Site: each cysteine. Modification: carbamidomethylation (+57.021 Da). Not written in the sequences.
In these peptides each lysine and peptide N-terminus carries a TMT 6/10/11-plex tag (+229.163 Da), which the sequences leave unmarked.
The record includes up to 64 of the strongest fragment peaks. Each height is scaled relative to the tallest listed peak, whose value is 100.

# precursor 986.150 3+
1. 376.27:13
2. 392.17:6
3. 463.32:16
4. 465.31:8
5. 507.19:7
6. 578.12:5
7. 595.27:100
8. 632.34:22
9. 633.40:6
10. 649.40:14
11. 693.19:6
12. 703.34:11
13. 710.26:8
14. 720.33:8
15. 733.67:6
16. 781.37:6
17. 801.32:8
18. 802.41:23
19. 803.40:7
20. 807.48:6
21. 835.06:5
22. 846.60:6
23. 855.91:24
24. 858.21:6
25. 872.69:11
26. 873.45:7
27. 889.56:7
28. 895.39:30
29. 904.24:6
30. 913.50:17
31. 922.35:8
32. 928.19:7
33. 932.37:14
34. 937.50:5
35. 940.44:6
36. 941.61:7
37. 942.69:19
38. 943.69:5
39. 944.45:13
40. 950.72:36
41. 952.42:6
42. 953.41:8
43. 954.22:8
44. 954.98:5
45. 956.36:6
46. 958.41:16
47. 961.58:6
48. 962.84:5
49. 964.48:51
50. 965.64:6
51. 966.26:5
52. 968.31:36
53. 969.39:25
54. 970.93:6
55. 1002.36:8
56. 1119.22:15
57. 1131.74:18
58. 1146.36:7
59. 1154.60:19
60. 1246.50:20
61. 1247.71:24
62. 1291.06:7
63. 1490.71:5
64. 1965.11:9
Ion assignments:
376.27  y1 +K
463.32  y2 +S
649.40  y3 +W
720.33  y4 +A
807.48  y11 2+
855.91  y12 2+ +P
913.50  y13 2+ +D
507.19  b2 +NY
703.34  b4 +PV
802.41  b5 +V
889.56  b6 +S
1131.74  b8 +IE
1246.50  b9 +D
1490.71  b11 +PF
1119.22  b17 2+
1154.60  b18 2+ +A
1247.71  b19 2+ +W
1291.06  b20 2+ +S
632.34  y3-NH3
633.40  y3-NH3 13C
Top candidate: NYPVVSIEDPFDQDDW[Oxidation]AAWSK (60%); or other (40%)

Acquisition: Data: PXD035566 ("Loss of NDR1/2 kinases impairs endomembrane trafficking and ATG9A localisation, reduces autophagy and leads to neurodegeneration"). Sample: Mus musculus. Recorded for this sample: strain: C57BL/6J background; material: hippocampus; time: postnatal day 20; extract: total proteome (phospho-enrichment flow-through), high-pH reversed-phase fraction; tmt mix: 5 control and 5 Ndr1/2 double knockout hippocampi; fraction: high-pH fraction 4. Proteins were digested with trypsin. Acquisition details: instrument Orbitrap Eclipse, fragmentation CID. Fragment masses are of low resolution, good to about 0.5 m/z.